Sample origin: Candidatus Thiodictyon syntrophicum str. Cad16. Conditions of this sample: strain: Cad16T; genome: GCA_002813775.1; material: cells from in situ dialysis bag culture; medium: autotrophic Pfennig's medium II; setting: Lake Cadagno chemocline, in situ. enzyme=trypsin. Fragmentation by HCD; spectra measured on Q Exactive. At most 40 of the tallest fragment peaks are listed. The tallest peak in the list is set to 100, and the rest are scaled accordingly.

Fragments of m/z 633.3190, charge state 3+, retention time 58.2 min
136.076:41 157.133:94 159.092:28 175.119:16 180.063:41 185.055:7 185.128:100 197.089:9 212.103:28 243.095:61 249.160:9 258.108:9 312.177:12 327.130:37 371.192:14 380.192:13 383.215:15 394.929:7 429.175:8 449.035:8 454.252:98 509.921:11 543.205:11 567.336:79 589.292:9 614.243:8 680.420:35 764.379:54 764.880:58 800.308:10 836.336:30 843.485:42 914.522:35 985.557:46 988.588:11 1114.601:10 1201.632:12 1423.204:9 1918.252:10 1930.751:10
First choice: LAADPNDSEAAYLLAAHR
Match probability: 99%
Not ruled out: nothing close
Modifications: none
Formula: C82H128N24O28
Matched intensity: 75%
From protein: Thioredoxin (THSYN_08495, A0A2K8U5X0)
Residues: 212-229
Peak labels: {"136.076": "imm. Y", "157.133": "a2", "175.119": "y1", "185.128": "b2", "212.103": "int(PN)", "258.108": "int(AAD)", "312.177": "y2", "327.130": "int(DPN)", "371.192": "b4", "383.215": "y3", "454.252": "y4", "543.205": "int(PNDSE)", "567.336": "y5", "614.243": "int(PNDSEA)", "680.420": "y6", "764.379": "y14++", "764.880": "y14++ isotope", "843.485": "y7", "914.522": "y8", "985.557": "y9", "1114.601": "y10", "1201.632": "y11"}